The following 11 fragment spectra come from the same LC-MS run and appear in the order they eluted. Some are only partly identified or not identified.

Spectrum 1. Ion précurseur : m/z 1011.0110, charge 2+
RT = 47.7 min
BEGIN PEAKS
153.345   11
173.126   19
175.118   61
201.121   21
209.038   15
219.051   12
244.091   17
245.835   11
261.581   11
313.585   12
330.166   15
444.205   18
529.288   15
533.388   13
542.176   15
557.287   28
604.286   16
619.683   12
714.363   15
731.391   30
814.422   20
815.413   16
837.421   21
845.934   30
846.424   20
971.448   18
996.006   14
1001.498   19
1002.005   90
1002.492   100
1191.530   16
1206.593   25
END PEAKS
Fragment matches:
1002.005 parent-NH3²⁺
175.118 y1
731.391 y6
845.934 y15²⁺
557.287 b5
1206.593 y11
837.421 y15-NH3²⁺
201.121 b2
814.422 b7
173.126 a2
1001.498 parent-H2O²⁺
971.448 y9-NH3
444.205 b4
244.091 EN internal
330.166 b3
714.363 y6-NH3
Proposed peptide: SLENLKEAFAGESQANRR selected as M+1
Match probability: 90%
Monoisotopic mass: 2019.0134 Da
Order not fixed by the main ion series: S1-L2, K6-E7, A8-E12, S13-R17

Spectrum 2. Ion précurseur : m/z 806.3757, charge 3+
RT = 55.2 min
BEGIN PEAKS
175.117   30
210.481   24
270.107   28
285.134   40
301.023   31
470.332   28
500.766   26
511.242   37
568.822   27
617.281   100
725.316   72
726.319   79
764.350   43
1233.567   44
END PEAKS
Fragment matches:
617.281 b6
1233.567 y11
764.350 b7
511.242 y9²⁺
270.107 PDG internal
Proposed peptide: AAHAHEFITGFPDGYHTMVGEK selected as M+2
Match probability: 60%

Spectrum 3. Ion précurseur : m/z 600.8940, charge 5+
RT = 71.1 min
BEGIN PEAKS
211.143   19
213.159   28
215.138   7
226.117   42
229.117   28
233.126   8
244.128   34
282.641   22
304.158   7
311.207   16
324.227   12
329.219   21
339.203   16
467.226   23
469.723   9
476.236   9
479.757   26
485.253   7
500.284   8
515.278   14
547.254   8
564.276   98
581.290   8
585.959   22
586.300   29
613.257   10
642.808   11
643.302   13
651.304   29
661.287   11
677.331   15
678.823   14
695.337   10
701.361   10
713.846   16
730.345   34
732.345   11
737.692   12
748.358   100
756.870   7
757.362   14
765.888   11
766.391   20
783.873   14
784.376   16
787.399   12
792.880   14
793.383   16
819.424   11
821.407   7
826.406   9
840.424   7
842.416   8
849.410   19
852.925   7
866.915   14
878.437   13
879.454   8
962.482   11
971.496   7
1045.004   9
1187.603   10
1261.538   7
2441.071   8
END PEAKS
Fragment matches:
748.358 y6
564.276 y4
226.117 b3-H2O
730.345 y6-H2O
244.128 b3
651.304 y5
467.226 y3
282.641 y4²⁺
339.203 b4-H2O
324.227 LPI internal
547.254 y4-NH3
304.158 y2
Proposed peptide: VGSLPILFGEHHESHAASAFYPSPYER selected as M+2
Match probability: 60%

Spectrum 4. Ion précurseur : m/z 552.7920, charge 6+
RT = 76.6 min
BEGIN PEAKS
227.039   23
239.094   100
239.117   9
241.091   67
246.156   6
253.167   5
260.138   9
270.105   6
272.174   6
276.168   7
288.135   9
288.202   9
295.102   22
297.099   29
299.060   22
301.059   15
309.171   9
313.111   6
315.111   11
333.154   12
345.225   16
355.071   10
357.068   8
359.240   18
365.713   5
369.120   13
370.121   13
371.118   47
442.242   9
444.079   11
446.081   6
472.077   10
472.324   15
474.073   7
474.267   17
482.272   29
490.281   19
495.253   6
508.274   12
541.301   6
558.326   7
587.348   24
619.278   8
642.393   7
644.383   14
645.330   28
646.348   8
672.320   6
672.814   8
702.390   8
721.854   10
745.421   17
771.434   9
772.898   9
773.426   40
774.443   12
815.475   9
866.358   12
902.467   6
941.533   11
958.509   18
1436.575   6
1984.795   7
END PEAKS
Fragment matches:
482.272 b4
645.330 b5
587.348 y5
745.421 y7
474.267 y4
345.225 y3
644.383 y6
941.533 y9
288.202 y2
253.167 b2-NH3
Proposed peptide: LRPDYIGFGPIFKPGSKEDHDPVTGIEGLR selected as M+1
Match probability: 90%
Monoisotopic mass: 3309.7146 Da
Order not fixed by the main ion series: L1-D4, I6-D21, P22-V23, L29-R30

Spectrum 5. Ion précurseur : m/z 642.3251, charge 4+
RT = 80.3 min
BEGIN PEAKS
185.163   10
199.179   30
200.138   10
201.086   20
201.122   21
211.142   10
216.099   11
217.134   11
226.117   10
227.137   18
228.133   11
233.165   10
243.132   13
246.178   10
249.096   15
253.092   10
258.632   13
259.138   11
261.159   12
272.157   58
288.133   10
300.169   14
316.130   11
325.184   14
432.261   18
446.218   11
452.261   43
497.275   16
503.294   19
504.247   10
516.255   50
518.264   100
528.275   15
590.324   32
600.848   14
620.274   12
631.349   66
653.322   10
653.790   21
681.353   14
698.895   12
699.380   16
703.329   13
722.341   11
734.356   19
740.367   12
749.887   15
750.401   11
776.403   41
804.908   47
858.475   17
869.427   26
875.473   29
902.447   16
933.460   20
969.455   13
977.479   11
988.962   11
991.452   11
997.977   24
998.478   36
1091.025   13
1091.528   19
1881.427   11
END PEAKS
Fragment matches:
272.157 b3
804.908 y14²⁺
776.403 y7
998.478 y17²⁺ M+1
590.324 y6
875.473 y8
869.427 y15²⁺
997.977 y17²⁺
933.460 y16²⁺
1091.528 y18²⁺ M+1
734.356 PDRIHD internal
503.294 y5
432.261 y4
1091.025 y18²⁺
Proposed peptide: TGLIWEQEPDRIHDVWSASVAR selected as M+1
Match probability: 99%
Monoisotopic mass: 2564.2772 Da
Order not fixed by the main ion series: T1-L3, P9-D14, S19-R22

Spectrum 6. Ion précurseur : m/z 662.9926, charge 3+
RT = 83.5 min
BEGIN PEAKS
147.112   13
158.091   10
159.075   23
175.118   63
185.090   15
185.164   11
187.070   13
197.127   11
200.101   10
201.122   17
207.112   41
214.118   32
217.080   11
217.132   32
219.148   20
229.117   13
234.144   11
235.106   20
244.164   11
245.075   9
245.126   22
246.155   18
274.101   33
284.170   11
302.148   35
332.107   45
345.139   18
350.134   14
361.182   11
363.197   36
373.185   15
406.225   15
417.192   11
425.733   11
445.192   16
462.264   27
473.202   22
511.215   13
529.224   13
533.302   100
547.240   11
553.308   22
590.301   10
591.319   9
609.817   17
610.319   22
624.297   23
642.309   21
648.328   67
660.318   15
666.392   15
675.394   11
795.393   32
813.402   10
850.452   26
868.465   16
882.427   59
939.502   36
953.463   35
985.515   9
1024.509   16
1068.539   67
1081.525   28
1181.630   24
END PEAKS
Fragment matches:
533.302 y5
648.328 y6
175.118 y1
882.427 y8
207.112 SF-CO internal
363.197 y3
302.148 PFG internal
953.463 y9
274.101 b3
795.393 y7
1081.525 y11
462.264 y4
159.075 b2
245.126 y2-NH3
642.309 b7-H2O
235.106 SF internal
345.139 b4
201.122 VT internal
1024.509 y10
660.318 b7
373.185 PFGA internal
350.134 SFD internal
529.224 b6-H2O
187.070 DA internal
547.240 b6
200.101 GAA internal
158.091 y1-NH3
Proposed peptide: TGDATTLPFGAASFDAVTSR selected as M+2
Match probability: 99%
Monoisotopic mass: 1983.9538 Da
Order not fixed by the main ion series: T1-G2, P8-F9, T18-S19

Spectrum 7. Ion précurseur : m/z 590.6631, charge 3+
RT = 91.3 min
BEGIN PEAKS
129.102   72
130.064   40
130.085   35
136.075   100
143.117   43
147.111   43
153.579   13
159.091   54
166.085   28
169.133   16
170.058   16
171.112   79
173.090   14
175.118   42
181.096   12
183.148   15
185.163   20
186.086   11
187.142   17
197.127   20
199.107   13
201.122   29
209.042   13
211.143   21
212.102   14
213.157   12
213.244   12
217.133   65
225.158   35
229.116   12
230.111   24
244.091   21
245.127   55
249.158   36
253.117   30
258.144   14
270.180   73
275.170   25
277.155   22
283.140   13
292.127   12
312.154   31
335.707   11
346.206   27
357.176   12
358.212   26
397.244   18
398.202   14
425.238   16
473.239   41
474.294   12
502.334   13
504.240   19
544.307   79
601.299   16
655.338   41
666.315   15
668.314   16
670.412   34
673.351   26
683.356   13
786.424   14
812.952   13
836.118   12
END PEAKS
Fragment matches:
544.307 y5
171.112 b2
270.180 b3
129.102 y1-H2O
147.111 y1
143.117 a2
473.239 PFLD internal
655.338 y6-H2O
130.085 y1-NH3
346.206 y3
358.212 IPF internal
673.351 y6
275.170 y2
504.240 FLDQ internal
398.202 PTAQ internal
258.144 y2-NH3
786.424 y7
357.176 LDQ internal
Proposed peptide: VAVIPFLDQIEPTAQK selected as M+1
Match probability: 99%
Monoisotopic mass: 1767.9771 Da
Order not fixed by the main ion series: V1-A2, I4-Q9, P12-T13

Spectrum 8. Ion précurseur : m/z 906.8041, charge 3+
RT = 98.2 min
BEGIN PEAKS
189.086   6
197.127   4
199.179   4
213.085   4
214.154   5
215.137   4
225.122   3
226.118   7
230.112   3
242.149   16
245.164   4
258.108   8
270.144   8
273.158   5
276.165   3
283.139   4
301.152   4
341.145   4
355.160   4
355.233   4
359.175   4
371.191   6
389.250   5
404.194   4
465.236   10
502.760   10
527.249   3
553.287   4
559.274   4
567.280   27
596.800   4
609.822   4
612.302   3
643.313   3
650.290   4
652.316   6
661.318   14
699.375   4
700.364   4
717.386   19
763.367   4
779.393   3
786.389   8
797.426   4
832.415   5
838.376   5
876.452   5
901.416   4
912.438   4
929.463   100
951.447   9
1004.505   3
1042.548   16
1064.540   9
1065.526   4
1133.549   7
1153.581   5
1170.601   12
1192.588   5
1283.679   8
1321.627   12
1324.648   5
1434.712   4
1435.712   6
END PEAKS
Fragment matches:
929.463 y8
717.386 y6
242.149 LQ internal
1042.548 y9
661.318 b12²⁺
1321.627 b12
1170.601 y10
465.236 y8²⁺
1064.540 b10
951.447 b9
1283.679 y11
258.108 QE internal
226.118 PQ internal
371.191 LQE internal
1435.712 b13 M+1
652.316 b12-H2O²⁺
189.086 b2
1153.581 y10-NH3
389.250 y3
214.154 LQ-CO internal
1192.588 b11
832.415 y7
213.085 PD internal
912.438 y8-NH3
1434.712 b13
197.127 LT-H2O internal
355.233 LLQ internal
596.800 b11²⁺
355.160 PQE internal
699.375 y6-H2O
700.364 y6-NH3
215.137 LT internal
341.145 PDQ internal
650.290 PQESHA internal
230.112 QE-CO internal
276.165 y2
Proposed peptide: STPQESHALLQEILQIPDQAELTR selected as M+1
Match probability: 99%
Monoisotopic mass: 2716.4032 Da
Order not fixed by the main ion series: S1-T2, P3-L9, Q19-E21, T23-R24

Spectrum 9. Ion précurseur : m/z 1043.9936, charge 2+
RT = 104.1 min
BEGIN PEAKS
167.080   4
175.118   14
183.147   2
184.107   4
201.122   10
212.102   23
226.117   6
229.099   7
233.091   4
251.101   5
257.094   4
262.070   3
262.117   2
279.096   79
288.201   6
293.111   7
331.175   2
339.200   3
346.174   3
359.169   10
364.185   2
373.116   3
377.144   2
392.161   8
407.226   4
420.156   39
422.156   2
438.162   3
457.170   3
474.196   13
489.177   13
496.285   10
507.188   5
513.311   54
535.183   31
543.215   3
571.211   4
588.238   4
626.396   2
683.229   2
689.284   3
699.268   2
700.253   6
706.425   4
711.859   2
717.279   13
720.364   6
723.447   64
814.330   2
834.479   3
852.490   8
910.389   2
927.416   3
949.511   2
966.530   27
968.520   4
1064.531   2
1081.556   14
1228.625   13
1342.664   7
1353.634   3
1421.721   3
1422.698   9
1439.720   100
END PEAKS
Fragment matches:
1439.720 y12
279.096 YD internal
723.447 y6
513.311 y4
420.156 b3
535.183 b4
966.530 y8
212.102 PN internal
1081.556 y9
175.118 y1
717.279 PNFDNE internal
474.196 PNFD internal
1228.625 y10
496.285 y4-NH3
359.169 PNF internal
1422.698 y12-NH3
392.161 a3
852.490 y7
1342.664 y11
229.099 a2
288.201 y2
720.364 y12²⁺
226.117 PQ internal
251.101 YD-CO internal
507.188 a4
588.238 PNFDN internal
184.107 PN-CO internal
257.094 b2
706.425 y6-NH3
1421.721 y12-H2O
834.479 y7-H2O
339.200 LPQ internal
949.511 y8-NH3
1064.531 y9-NH3
377.144 NFD internal
626.396 y5
262.117 NF internal
Proposed peptide: C(pyrocam)LYDIPNFDNEPLPQIR
Match probability: 75%

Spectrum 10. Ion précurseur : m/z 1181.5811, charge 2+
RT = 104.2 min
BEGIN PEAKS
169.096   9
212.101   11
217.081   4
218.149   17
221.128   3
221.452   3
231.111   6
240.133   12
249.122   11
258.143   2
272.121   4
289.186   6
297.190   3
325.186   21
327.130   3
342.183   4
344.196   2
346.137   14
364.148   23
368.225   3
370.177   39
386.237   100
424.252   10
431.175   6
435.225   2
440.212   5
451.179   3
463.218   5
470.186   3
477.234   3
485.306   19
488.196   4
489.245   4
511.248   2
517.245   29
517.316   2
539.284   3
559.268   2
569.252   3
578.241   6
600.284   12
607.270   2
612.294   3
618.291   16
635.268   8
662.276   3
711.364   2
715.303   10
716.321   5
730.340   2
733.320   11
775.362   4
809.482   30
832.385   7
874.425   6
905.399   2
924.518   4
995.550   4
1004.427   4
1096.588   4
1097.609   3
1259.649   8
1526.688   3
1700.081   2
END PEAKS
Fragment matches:
386.237 y4
370.177 b3
809.482 y8
517.245 b4
364.148 FTD internal
325.186 PNI internal
485.306 y5
218.149 y2
618.291 b5
346.137 FTD-H2O internal
240.133 PAA internal
600.284 b5-H2O
733.320 b6
212.101 PN internal
249.122 FT internal
424.252 PNIV internal
715.303 b6-H2O
169.096 PA internal
1259.649 y12
832.385 b7
231.111 FT-H2O internal
289.186 y3
431.175 TDVD internal
463.218 FTDV internal
440.212 DPNI internal
1096.588 y11
272.121 VDG internal
217.081 TD internal
342.183 a3
995.550 y10
924.518 y9
1004.427 b9
451.179 YTAD internal
221.128 FT-CO internal
368.225 y4-H2O
477.234 IFTD internal
327.130 DPN internal
435.225 VYTA internal
Proposed peptide: C(pyrocam)IIFTDVDGVYTADPNIVPAAK
Match probability: 70%

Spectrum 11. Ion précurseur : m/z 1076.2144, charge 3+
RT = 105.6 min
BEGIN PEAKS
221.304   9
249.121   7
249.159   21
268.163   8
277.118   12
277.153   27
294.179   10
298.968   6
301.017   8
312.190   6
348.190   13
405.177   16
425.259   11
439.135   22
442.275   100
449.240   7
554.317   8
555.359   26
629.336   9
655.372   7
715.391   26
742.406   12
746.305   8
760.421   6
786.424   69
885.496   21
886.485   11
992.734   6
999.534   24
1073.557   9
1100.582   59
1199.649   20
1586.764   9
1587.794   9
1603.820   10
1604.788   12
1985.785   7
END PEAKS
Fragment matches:
442.275 y4
786.424 y7
1100.582 y10
277.153 b2
715.391 y6
555.359 y5
999.534 y9
249.159 a2
885.496 y8
1199.649 y11
405.177 FEQ internal
348.190 b3
277.118 FE internal
742.406 b7-H2O
1603.820 y14
294.179 PTI-H2O internal
554.317 PTILE internal
268.163 LPG internal
449.240 b4
249.121 FE-CO internal
760.421 b7
312.190 PTI internal
Proposed peptide: IYATPTILEAM(ox)DEGVFEQVTNVAC(cam)LPGIR selected as M+3
Match probability: 90%
Monoisotopic mass: 3222.5941 Da
Order not fixed by the main ion series: I1-Y2, P5-I7, L8-V15, F16-Q18, P26-R29

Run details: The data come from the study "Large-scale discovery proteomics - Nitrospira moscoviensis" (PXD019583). The specimen is from Nitrospira moscoviensis. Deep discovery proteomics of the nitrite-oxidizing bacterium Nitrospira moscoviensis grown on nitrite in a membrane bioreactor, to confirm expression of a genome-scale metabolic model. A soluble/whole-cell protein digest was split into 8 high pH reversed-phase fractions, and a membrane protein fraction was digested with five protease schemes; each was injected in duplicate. The sample: run type: fraction series; strain: M-1; genome: NZ_CP011801.1; material: cells; medium: NOB mineral salts medium with nitrite; setting: membrane bioreactor, steady state; extract: soluble protein fraction, high pH reversed-phase fractionated; fraction: high pH fraction 6. Digest: trypsin. MS used: Q Exactive.